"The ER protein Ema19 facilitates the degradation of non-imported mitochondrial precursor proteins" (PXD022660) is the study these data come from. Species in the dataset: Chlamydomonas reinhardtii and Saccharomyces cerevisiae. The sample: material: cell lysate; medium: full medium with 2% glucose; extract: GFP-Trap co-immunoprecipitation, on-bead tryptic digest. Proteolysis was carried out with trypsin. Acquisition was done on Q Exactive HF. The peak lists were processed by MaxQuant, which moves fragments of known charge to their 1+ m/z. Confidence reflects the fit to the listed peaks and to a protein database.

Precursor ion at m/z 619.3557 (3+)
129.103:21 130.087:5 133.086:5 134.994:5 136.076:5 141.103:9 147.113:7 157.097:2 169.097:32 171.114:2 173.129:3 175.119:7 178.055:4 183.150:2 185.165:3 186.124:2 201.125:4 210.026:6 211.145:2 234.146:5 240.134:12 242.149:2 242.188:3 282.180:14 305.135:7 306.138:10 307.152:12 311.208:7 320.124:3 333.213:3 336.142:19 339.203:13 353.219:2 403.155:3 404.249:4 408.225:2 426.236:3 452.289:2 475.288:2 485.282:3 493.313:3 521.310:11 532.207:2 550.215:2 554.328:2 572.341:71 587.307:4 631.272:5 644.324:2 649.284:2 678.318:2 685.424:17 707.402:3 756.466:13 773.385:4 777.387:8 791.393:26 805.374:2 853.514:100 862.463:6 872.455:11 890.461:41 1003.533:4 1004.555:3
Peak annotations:
853.514	y9
572.341	y6
890.461	b8
169.097	internal PA
791.393	b7
129.103	y1-H2O
685.424	y7
282.180	internal IPA
339.203	internal PAAV
756.466	y8
240.134	internal PAA
872.455	b8-H2O
521.310	internal PALPAA
141.103	internal PA-CO
147.113	y1
862.463	a8
234.146	y2
130.087	y1-NH3
773.385	b7-H2O
404.249	y4
587.307	b5
426.236	internal PAAVS
242.188	b2
320.124	internal DGF
333.213	y3
475.288	y5
183.150	internal IP-CO
353.219	internal ALPA
644.324	b6
554.328	y6-H2O
211.145	internal IP
171.114	internal AV
242.149	internal AAV
Top hit: LKTEDGFVIPALPAAVSK [99%]
Mods: none
Molecular formula: C86H142N20O25
Calculated mass: 1855.0455 Da
Organism: Saccharomyces cerevisiae
Precursor neutral mass: 1855.045 Da
Stretches of unproven order: L1-K2, T3-D5